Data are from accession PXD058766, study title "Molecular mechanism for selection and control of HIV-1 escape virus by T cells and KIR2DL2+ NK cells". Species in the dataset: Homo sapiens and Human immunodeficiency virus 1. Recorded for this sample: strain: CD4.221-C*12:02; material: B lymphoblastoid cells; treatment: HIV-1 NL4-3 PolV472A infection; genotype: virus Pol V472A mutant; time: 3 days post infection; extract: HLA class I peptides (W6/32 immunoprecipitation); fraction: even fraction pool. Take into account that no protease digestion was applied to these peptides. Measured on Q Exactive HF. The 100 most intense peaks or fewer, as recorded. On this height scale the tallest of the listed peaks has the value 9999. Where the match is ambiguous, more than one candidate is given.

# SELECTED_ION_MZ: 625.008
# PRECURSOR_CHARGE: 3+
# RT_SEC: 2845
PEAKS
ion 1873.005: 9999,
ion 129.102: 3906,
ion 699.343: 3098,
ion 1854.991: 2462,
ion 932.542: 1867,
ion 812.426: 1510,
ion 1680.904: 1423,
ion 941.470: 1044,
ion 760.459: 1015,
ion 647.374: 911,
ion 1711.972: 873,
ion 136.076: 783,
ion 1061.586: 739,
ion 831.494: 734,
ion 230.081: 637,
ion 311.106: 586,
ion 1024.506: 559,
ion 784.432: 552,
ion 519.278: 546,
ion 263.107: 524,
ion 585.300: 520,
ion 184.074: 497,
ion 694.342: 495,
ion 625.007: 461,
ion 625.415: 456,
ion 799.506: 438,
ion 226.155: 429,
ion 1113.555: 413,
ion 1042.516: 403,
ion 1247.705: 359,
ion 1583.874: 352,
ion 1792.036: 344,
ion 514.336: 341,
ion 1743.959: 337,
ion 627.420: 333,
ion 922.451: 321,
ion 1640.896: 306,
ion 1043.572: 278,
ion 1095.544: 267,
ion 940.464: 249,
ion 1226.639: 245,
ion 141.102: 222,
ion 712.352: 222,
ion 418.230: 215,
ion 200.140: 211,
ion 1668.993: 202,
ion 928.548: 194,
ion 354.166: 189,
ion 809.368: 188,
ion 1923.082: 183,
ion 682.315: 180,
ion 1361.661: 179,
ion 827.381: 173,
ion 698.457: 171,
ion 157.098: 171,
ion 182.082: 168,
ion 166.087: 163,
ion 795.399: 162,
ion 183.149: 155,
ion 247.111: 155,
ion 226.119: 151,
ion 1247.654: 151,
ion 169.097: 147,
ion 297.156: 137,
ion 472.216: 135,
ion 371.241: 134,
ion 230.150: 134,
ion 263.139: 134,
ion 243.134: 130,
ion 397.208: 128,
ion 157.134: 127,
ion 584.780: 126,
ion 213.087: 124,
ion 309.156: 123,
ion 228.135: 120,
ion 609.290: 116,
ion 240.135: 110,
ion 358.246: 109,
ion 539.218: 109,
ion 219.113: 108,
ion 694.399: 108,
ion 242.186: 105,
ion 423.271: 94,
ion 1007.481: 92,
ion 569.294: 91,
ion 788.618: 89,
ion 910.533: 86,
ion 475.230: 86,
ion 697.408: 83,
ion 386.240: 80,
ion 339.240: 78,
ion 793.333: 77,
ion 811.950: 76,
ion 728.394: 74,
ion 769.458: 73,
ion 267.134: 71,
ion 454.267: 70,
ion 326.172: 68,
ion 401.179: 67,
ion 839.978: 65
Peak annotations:
  358.246 internal-KTK
  386.240 internal-TKGV
  401.179 b3
  418.230 y4
  472.216 b4
  519.278 y5
  585.300 b5
  625.007 p^3+
  647.374 y6
  682.315 b6-NH3
  699.343 b6
  728.394 b13^2+
  760.459 y7
  784.432 a7
  795.399 b7-NH3
  811.950 b15-H2O^2+
  812.426 b7
  831.494 y8
  932.542 y9
  941.470 b8
  1024.506 b9-H2O
  1042.516 b9
  1043.572 y10-H2O
  1061.586 y10
  1095.544 b10-H2O
  1113.555 b10
  1226.639 b11
  1583.874 b14
  1640.896 b15
  1743.959 y16
  1873.005 p
Candidate: ERDALNIETAIKTKGVD 99%
Formula: C79H137N23O29
Theoretical neutral mass: 1871.9953 Da
Explained intensity: 55%
Bond coverage: 14 of 16